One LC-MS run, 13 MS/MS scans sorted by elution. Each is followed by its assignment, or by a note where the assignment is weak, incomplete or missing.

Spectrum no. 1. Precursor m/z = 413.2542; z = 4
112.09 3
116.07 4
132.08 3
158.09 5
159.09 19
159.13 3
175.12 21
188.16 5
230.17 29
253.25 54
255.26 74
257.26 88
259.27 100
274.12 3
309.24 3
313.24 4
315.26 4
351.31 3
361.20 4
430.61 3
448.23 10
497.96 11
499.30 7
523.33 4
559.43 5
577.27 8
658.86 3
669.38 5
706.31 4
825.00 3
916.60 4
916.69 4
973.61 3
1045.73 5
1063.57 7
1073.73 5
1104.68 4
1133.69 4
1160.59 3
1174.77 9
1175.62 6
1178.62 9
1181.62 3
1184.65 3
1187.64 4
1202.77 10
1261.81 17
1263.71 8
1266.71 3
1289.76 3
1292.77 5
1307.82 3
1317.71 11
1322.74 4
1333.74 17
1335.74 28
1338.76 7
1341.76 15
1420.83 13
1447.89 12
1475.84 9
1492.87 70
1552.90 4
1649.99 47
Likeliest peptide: (tmt)-K(tmt)K(tmt)EESWR (0.90)
Measured neutral mass: 1648.988 Da
Marked peaks:
175.12,y1
361.20,y2
448.23,y3
577.27,y4
706.31,y5
1063.57,y6
1073.73,b3
1202.77,b4
430.61,b5 3+
158.09,y1-NH3
559.43,a1
916.69,a2
1045.73,a3
1174.77,a4
1649.99,p
112.09,immonium R-NH3
159.09,immonium W
230.17,tag ion

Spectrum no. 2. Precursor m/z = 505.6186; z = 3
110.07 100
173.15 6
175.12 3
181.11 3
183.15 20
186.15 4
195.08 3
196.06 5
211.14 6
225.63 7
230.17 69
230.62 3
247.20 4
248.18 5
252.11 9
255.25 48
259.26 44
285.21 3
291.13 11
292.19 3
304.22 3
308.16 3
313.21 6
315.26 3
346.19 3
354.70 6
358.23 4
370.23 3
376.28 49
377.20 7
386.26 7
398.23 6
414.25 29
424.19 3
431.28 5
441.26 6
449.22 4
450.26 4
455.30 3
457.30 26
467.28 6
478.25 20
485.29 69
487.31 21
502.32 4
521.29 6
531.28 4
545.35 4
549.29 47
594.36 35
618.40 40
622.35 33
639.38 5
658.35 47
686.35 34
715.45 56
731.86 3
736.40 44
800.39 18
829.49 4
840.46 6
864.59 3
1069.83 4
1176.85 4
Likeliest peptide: (tmt)-M(ox)TAHNPLEK(tmt) (0.99)
Measured neutral mass: 1513.834 Da
Marked peaks:
376.28,y1
618.40,y3
715.45,y4
358.23,y4 2+
829.49,y5
377.20,b1
478.25,b2
549.29,b3
686.35,b4
800.39,b5
449.22,b6 2+
487.31,y2-H2O
414.25,b2-CH4SO
485.29,b3-CH4SO
531.28,b3-H2O
622.35,b4-CH4SO
736.40,b5-CH4SO
450.26,a2
521.29,a3
658.35,a4
424.19,TAHN internal
110.07,immonium H
230.17,tag ion

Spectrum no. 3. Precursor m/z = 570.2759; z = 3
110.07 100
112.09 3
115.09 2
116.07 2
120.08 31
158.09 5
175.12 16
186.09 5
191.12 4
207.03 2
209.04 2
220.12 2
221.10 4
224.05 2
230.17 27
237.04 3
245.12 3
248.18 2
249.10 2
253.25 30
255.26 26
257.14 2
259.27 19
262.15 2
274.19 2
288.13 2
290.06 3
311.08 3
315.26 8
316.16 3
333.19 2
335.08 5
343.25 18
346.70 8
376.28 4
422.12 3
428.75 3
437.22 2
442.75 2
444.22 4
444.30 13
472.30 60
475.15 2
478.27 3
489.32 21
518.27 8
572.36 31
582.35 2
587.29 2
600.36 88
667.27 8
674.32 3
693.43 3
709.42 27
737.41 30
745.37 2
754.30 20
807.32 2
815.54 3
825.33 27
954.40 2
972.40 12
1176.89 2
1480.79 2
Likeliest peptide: [+229.1629]-LEQHFASC[+45.9877]GQASR (0.90)
Measured neutral mass: 1707.806 Da
Marked peaks:
175.12,y1
262.15,y2
333.19,y3
518.27,y5
667.27,y6
754.30,y7
825.33,y8
972.40,y9
343.25,b1
472.30,b2
600.36,b3
737.41,b4
442.75,b5 2+
478.27,b6 2+
158.09,y1-NH3
245.12,y2-NH3
316.16,y3-NH3
444.22,y4-NH3
807.32,y8-H2O
954.40,y9-H2O
582.35,b3-H2O
315.26,a1
444.30,a2
572.36,a3
709.42,a4
186.09,GQ internal
207.03,C[+45.9877]G internal
209.04,SC[+45.9877]-CO internal
237.04,SC[+45.9877] internal
335.08,C[+45.9877]GQ internal
422.12,SC[+45.9877]GQ internal
110.07,immonium H
112.09,immonium R-NH3
120.08,immonium F
230.17,tag ion

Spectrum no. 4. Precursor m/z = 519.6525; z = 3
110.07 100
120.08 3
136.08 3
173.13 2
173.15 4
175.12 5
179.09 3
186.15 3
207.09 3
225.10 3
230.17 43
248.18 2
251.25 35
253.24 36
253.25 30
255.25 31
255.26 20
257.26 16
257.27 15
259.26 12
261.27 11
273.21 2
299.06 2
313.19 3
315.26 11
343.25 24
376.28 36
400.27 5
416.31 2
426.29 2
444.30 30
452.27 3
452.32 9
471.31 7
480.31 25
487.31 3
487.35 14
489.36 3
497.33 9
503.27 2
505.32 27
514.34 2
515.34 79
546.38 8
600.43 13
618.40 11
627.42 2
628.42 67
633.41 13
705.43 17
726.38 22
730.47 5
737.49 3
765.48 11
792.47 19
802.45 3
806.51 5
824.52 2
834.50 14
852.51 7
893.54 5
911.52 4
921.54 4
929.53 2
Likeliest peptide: (tmt)-LTALHSSIEK(tmt) (0.99)
Measured neutral mass: 1555.936 Da
Marked peaks:
376.28,y1
505.32,y2
618.40,y3
705.43,y4
792.47,y5
929.53,y6
343.25,b1
444.30,b2
515.34,b3
628.42,b4
765.48,b5
852.51,b6
487.31,y2-H2O
911.52,y6-H2O
426.29,b2-H2O
497.33,b3-H2O
834.50,b6-H2O
921.54,b7-H2O
315.26,a1
416.31,a2
487.35,a3
600.43,a4
737.49,a5
824.52,a6
207.09,HS-H2O internal
225.10,HS internal
110.07,immonium H
230.17,tag ion

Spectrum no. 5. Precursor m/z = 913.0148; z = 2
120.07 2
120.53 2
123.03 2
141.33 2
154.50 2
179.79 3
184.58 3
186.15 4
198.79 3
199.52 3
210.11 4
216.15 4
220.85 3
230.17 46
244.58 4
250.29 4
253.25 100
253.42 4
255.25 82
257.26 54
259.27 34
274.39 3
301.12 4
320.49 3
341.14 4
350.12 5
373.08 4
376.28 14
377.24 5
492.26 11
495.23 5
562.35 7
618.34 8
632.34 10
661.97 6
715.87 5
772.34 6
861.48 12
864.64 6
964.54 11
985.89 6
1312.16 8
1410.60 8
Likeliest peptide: (tmt)-FDK(tmt)DGNQWK(tmt) (0.90)
Measured neutral mass: 1824.015 Da
Marked peaks:
376.28,y1
562.35,y2
861.48,y5
377.24,b1
492.26,b2
964.54,b4
632.34,b7 2+
230.17,tag ion

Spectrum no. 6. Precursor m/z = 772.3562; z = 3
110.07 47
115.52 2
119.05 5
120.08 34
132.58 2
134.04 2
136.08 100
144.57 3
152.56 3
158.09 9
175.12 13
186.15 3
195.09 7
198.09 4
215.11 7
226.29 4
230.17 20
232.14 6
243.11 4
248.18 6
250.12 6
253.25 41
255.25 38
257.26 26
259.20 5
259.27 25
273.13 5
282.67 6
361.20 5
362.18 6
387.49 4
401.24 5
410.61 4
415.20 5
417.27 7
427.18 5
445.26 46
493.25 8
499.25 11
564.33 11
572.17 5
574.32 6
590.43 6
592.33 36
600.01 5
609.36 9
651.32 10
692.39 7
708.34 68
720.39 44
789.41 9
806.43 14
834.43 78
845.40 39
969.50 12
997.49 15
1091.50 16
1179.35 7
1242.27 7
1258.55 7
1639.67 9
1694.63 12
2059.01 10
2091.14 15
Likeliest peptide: (tmt)-GGTFQNYYM(ox)YHGGTNFGR (0.99)
Measured neutral mass: 2314.047 Da
Marked peaks:
175.12,y1
232.14,y2
493.25,y4
651.32,y6
708.34,y7
845.40,y8
445.26,b3
592.33,b4
720.39,b5
834.43,b6
997.49,b7
158.09,y1-NH3
215.11,y2-NH3
361.20,y3-H2O
362.18,y3-NH3
1091.50,y10-CH4SO
574.32,b4-H2O
259.20,a1
417.27,a3
564.33,a4
692.39,a5
806.43,a6
969.50,a7
195.09,HG internal
243.11,QN internal
110.07,immonium H
120.08,immonium F
136.08,immonium Y
230.17,tag ion

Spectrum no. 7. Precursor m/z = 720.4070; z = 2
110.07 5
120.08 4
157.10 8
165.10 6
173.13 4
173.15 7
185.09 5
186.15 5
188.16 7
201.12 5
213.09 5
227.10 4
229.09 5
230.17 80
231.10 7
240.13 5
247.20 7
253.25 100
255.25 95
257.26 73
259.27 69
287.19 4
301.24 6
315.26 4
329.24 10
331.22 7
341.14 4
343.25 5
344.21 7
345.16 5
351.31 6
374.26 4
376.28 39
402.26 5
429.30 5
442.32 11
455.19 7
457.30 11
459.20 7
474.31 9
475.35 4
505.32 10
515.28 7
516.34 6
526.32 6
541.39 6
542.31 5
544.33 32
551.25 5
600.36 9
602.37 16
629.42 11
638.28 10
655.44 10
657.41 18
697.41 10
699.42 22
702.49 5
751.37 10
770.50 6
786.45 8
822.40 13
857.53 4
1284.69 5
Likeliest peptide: [+229.1629]-TAC[+45.9877]SLAIEK[+229.1629] (0.90)
Measured neutral mass: 1438.799 Da
Marked peaks:
376.28,y1
505.32,y2
331.22,b1
402.26,b2
551.25,b3
638.28,b4
751.37,b5
822.40,b6
374.26,a2
230.17,tag ion

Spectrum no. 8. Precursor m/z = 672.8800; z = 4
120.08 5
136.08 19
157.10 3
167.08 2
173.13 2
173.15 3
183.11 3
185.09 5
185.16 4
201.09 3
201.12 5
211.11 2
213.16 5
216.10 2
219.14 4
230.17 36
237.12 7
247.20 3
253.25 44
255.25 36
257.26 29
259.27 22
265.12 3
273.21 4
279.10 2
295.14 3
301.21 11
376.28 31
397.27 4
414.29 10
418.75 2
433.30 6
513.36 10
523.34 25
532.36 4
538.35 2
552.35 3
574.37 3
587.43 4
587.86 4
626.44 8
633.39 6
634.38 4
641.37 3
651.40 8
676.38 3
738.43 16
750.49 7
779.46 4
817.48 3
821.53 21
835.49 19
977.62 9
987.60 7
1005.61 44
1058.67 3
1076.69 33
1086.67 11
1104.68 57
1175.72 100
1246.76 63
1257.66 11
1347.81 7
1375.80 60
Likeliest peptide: (tmt)-K(tmt)YAPSVAAEVTYDPSQFK(tmt) (0.99)
Measured neutral mass: 2687.491 Da
Marked peaks:
376.28,y1
523.34,y2
651.40,y3
738.43,y4
835.49,y5
587.43,b1
750.49,b2
821.53,b3
1005.61,b5
1104.68,b6
1175.72,b7
1246.76,b8
1375.80,b9
633.39,y3-H2O
634.38,y3-NH3
817.48,y5-H2O
987.60,b5-H2O
1086.67,b6-H2O
779.46,b11-H2O 2+
977.62,a5
1076.69,a6
1347.81,a9
157.10,PS-CO internal
167.08,PS-H2O internal
173.13,VT-CO internal
183.11,VT-H2O internal
185.09,PS internal
201.09,AE internal
201.12,VT internal
216.10,SQ internal
237.12,TY-CO internal
265.12,TY internal
279.10,YD internal
120.08,immonium F
136.08,immonium Y
230.17,tag ion

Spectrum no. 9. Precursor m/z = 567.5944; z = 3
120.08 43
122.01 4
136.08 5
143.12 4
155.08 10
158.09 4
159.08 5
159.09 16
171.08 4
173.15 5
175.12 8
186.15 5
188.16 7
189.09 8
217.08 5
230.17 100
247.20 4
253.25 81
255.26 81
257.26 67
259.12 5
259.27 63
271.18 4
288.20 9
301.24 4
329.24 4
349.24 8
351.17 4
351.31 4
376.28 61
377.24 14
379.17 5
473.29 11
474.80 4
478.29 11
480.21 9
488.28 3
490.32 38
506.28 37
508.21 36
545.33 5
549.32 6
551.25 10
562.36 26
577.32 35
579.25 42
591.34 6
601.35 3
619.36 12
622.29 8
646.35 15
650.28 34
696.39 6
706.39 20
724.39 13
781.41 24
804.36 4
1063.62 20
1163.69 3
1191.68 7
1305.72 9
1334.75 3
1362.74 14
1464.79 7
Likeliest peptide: [+229.1629]-C[+45.9877]EAAPGC[+45.9877]GEWK[+229.1629] (0.90)
Measured neutral mass: 1699.761 Da
Marked peaks:
376.28,y1
562.36,y2
379.17,b1
508.21,b2
579.25,b3
650.28,b4
804.36,b6
545.33,y2-NH3
351.17,a1
480.21,a2
551.25,a3
622.29,a4
159.09,immonium W
230.17,tag ion

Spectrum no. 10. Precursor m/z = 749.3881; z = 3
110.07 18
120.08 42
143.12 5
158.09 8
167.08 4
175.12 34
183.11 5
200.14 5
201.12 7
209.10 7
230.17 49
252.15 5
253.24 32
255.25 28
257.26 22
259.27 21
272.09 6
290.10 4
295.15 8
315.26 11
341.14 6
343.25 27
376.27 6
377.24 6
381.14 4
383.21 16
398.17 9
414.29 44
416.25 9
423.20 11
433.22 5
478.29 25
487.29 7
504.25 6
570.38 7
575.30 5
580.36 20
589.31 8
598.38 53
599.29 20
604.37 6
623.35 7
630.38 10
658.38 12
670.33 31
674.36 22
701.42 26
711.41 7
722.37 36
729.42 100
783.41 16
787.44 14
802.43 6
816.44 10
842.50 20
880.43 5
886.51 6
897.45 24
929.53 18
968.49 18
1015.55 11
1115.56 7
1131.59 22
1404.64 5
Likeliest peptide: (tmt)-IAPSMLSSDFANLASEAHR (0.99)
Measured neutral mass: 2245.142 Da
Marked peaks:
175.12,y1
383.21,y3
599.29,y5
670.33,y6
783.41,y7
897.45,y8
968.49,y9
1115.56,y10
1404.64,y13
343.25,b1
414.29,b2
598.38,b4
729.42,b5
842.50,b6
929.53,b7
1131.59,b9
158.09,y1-NH3
295.15,y2-NH3
880.43,y8-NH3
580.36,b4-H2O
711.41,b5-H2O
315.26,a1
570.38,a4
701.42,a5
183.11,LS-H2O internal
201.12,LS internal
209.10,AH internal
272.09,SSD-H2O internal
290.10,SSD internal
110.07,immonium H
120.08,immonium F
230.17,tag ion

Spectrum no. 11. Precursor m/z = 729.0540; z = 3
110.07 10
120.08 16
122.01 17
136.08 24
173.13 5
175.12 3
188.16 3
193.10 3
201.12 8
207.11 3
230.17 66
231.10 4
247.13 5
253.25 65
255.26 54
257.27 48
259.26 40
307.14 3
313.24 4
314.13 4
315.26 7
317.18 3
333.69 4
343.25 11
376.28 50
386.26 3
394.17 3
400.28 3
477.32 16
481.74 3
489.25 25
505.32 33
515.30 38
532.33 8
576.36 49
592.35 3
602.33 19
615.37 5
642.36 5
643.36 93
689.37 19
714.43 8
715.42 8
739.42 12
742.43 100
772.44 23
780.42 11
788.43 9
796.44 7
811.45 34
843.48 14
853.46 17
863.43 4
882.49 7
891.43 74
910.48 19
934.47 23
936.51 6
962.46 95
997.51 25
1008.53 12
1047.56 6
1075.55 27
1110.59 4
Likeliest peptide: [+229.1629]-IGDQVC[+45.9877]ALLSGGGYAEK[+229.1629] (0.90)
Measured neutral mass: 2184.140 Da
Marked peaks:
376.28,y1
505.32,y2
576.36,y3
739.42,y4
796.44,y5
853.46,y6
910.48,y7
997.51,y8
1110.59,y9
343.25,b1
400.28,b2
515.30,b3
643.36,b4
742.43,b5
891.43,b6
962.46,b7
1075.55,b8
315.26,a1
615.37,a4
714.43,a5
863.43,a6
934.47,a7
1047.56,a8
173.13,LS-CO internal
201.12,LS internal
136.08,immonium Y
230.17,tag ion

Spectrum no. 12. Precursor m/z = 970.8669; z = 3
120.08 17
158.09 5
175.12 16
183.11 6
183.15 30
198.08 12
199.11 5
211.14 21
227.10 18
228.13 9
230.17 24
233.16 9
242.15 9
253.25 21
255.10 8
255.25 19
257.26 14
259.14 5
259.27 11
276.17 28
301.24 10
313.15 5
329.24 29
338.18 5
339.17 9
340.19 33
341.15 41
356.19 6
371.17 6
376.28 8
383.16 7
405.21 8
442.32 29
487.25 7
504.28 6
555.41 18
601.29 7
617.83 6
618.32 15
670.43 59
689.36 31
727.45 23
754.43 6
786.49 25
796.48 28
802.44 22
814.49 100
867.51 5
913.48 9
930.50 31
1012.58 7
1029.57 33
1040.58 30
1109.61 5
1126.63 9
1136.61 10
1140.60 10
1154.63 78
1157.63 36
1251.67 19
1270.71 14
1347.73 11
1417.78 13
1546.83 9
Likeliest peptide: (tmt)-VILDGSPENPLEFIQVQIANVETR (0.99)
Measured neutral mass: 2909.579 Da
Marked peaks:
175.12,y1
276.17,y2
405.21,y3
504.28,y4
618.32,y5
689.36,y6
802.44,y7
930.50,y8
1029.57,y9
1157.63,y10
1270.71,y11
1417.78,y12
1546.83,y13
329.24,b1
442.32,b2
555.41,b3
670.43,b4
727.45,b5
814.49,b6
1040.58,b8
1154.63,b9
1251.67,b10
158.09,y1-NH3
259.14,y2-NH3
487.25,y4-NH3
601.29,y5-NH3
913.48,y8-NH3
1140.60,y10-NH3
796.48,b6-H2O
1136.61,b9-H2O
1347.73,b11-NH3
301.24,a1
786.49,a6
1012.58,a8
1126.63,a9
183.15,PL-CO internal
199.11,PE-CO internal
211.14,PL internal
227.10,PE internal
228.13,QV internal
242.15,IQ internal
340.19,PLE internal
341.15,PEN internal
356.19,QVQ internal
120.08,immonium F
230.17,tag ion

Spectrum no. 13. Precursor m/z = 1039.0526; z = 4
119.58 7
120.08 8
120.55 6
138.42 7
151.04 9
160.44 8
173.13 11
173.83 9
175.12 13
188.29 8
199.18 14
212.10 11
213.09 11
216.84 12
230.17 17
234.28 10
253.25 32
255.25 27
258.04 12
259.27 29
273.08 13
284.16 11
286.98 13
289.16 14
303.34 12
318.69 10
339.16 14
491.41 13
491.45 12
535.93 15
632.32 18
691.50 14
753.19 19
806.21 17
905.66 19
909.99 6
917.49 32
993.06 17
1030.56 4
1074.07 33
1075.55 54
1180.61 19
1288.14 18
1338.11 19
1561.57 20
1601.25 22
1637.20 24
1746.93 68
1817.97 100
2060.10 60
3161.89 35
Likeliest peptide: (tmt)-AMEAISEGK(tmt)LEEAIESLTEAIILNPTSAIM(ox)YANR (0.60)
Measured neutral mass: 4152.181 Da
Marked peaks:
175.12,y1
289.16,y2
632.32,b4
1746.93,b12
1817.97,b13
2060.10,b15
1030.56,b15 2+
1074.07,b16 2+
1075.55,y10-CH4SO
230.17,tag ion

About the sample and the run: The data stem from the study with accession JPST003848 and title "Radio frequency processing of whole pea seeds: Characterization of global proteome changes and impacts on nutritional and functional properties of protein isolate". Sample organism: Lathyrus oleraceus subsp. oleraceus. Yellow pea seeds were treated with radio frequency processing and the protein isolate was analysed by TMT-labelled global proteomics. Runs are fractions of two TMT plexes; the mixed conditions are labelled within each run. Experimental condition: material: seed protein isolate. Protease used: trypsin. MS used: Q Exactive.